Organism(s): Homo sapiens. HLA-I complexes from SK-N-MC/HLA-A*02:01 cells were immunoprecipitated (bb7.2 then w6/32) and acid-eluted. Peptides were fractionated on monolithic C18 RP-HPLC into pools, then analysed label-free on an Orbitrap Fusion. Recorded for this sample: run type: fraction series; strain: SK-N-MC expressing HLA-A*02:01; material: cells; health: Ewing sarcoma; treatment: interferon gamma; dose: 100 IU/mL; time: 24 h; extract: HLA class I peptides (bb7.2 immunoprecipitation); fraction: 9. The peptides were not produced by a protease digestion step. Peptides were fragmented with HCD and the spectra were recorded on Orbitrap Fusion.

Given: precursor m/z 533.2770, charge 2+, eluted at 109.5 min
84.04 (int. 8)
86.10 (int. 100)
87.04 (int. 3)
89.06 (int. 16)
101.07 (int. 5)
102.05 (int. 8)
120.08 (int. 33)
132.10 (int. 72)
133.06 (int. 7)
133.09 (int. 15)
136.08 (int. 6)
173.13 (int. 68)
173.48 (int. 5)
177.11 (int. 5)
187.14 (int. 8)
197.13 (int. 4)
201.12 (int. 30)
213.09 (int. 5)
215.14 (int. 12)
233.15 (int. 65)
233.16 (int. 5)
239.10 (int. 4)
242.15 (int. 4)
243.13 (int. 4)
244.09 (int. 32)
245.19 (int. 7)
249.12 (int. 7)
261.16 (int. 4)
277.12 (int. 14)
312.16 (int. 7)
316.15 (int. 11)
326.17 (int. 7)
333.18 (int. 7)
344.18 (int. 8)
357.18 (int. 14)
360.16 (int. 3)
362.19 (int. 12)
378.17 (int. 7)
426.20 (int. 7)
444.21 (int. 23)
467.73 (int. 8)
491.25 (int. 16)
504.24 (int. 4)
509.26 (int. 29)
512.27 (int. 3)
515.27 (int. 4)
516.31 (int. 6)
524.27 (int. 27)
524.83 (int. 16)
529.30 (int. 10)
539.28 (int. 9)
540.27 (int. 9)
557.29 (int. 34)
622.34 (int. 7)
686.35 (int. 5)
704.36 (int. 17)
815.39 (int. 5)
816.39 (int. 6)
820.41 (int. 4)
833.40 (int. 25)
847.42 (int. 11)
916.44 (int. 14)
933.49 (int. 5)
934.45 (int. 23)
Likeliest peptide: SLDQIFETL (confidence 0.95)
Modifications: none
Precursor mass error: +0.4 ppm
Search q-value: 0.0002
From protein: Cell division cycle-associated protein 4 (CDCA4, Q9BXL8)
Protein positions: 161-169
Organism: Homo sapiens
Assignments: 132.10: y1, 233.15: y2, 362.19: y3, 509.26: y4, 622.34: y5, 201.12: b2, 316.15: b3, 444.21: b4, 557.29: b5, 704.36: b6, 833.40: b7, 934.45: b8, 215.14: y2-H2O, 344.18: y3-H2O, 491.25: y4-H2O, 847.42: y7-H2O, 426.20: b4-H2O, 539.28: b5-H2O, 540.27: b5-NH3, 686.35: b6-H2O, 815.39: b7-H2O, 916.44: b8-H2O, 173.13: a2, 529.30: a5, 524.27: prec-H2O++, 233.16: int(IF-CO), 242.15: int(QI), 244.09: int(DQ), 249.12: int(FE-CO), 261.16: int(IF), 277.12: int(FE), 357.18: int(LDQ), 360.16: int(FET-H2O), 378.17: int(FET), 504.24: int(DQIF), 84.04: imm. E-H2O, 86.10: imm. L/I, 101.07: imm. Q, 102.05: imm. E, 120.08: imm. F